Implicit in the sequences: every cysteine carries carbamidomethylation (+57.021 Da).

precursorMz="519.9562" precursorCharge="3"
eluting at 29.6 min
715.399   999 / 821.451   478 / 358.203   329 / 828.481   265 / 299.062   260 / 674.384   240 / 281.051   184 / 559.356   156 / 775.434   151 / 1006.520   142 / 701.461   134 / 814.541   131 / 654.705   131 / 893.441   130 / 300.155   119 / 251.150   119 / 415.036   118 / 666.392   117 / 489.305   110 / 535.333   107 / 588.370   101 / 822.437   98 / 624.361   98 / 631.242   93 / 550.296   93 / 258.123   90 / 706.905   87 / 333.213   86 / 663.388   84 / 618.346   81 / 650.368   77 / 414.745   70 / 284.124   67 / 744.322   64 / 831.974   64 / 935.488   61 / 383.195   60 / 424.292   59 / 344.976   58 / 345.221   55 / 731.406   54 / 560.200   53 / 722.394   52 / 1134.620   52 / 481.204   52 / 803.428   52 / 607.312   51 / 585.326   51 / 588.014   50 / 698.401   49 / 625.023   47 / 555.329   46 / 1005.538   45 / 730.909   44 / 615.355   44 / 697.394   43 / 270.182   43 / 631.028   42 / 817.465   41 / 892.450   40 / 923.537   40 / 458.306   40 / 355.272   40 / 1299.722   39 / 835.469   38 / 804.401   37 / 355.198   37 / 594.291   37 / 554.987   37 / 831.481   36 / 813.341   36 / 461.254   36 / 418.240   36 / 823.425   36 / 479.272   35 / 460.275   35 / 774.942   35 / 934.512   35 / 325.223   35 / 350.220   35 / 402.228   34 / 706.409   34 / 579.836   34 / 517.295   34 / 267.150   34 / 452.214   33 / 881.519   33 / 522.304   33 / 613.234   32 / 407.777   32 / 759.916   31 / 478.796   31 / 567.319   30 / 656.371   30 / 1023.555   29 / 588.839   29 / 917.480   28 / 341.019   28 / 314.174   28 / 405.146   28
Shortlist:
#1 PESMDAIILKDVVK: 90%
Modifications: none
Molecular formula: C69H120N16O22S
Calculated mass: 1556.8484 Da
Intensity explained: 12%
Backbone bonds with an ion: 9 of 13
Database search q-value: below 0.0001
Neutral mass: 1556.847 Da
Residues the ladder does not order: S3-D5, V12-K14
Labelled peaks: 460.275 is y4+ | 588.370 is y5+ | 701.461 is y6+ | 814.541 is y7+ | 407.777 is y7++ | 666.392 is y12++ | 730.909 is y13++ | 560.200 is b5+ | 631.242 is b6+ | 744.322 is b7+ | 607.312 is b11++ | 722.394 is y13-NH3++ | 613.234 is b6-H2O+ | 731.406 is y13++ M+1
Looks chimeric with: IAEVLHINDLKLPEGVSVK/4 at m/z 519.30, with 314.174 is b3+ | 333.213 is y3+ | 489.305 is y5+ | 618.346 is y6+ | 663.388 is b6+ | 715.399 is y7+ | 828.481 is y8+ | 1005.538 is b9+

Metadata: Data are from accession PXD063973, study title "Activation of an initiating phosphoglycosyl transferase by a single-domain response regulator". The sample was taken from Myxococcus xanthus DK 1622. The sample: strain: DK1622 background; material: cells. Proteolysis was carried out with trypsin. The measurements used Orbitrap Exploris 480 as the mass spectrometer and HCD for fragmentation.